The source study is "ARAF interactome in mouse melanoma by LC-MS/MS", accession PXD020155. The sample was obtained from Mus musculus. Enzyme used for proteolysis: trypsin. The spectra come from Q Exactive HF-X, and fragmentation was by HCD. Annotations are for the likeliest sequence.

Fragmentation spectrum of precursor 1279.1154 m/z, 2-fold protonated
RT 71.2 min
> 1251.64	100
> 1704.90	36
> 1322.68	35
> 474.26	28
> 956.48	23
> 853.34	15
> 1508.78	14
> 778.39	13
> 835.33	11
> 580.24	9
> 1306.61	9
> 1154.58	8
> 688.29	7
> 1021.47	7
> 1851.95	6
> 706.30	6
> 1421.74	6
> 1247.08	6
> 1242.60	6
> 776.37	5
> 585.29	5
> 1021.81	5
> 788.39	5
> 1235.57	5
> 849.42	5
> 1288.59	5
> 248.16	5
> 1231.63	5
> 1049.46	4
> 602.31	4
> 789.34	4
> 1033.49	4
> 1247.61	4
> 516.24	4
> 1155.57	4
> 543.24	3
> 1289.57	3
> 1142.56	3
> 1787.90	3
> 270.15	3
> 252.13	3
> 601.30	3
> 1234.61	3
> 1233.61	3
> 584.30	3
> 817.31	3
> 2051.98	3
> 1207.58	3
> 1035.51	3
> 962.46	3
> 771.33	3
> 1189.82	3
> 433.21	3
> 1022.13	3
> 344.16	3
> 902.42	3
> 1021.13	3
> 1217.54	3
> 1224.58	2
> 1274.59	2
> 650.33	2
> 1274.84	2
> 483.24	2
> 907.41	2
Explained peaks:
248.16 y2
474.26 y4
602.31 y5
788.39 y6
956.48 y8
1154.58 y10
1251.64 y11
1322.68 y12
1421.74 y13
1508.78 y14
1704.90 y16
1851.95 y17
1142.56 y21++
543.24 b6
706.30 b7
853.34 b8
1049.46 b10
1235.57 b12
1306.61 b13
584.30 y5-H2O
585.29 y5-NH3
1233.61 y11-H2O
1234.61 y11-NH3
688.29 b7-H2O
789.34 b8-CH4SO
835.33 b8-H2O
1217.54 b12-H2O
1242.60 b13-CH4SO
1288.59 b13-H2O
1021.47 a10
252.13 PAT-H2O internal
270.15 PAT internal
344.16 M(ox)PV internal
433.21 PATY internal
483.24 PAWQ internal
580.24 PATYM(ox) internal
650.33 PPTPAW internal
First choice: GSEPATYM(ox)PVSVAPPTPAWQPETK
Chance of being right: 0.99
Mods: oxidation on M8
Molecular formula: C115H173N27O37S
Calculated monoisotopic mass: 2556.2206 Da
Matched intensity: 80%
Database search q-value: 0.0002
Observed mass: 2556.216 Da
Order not shown by the fragments: G1-E3, P4-T6, P9-V10, P15-T16, P17-A18, P21-E22, T23-K24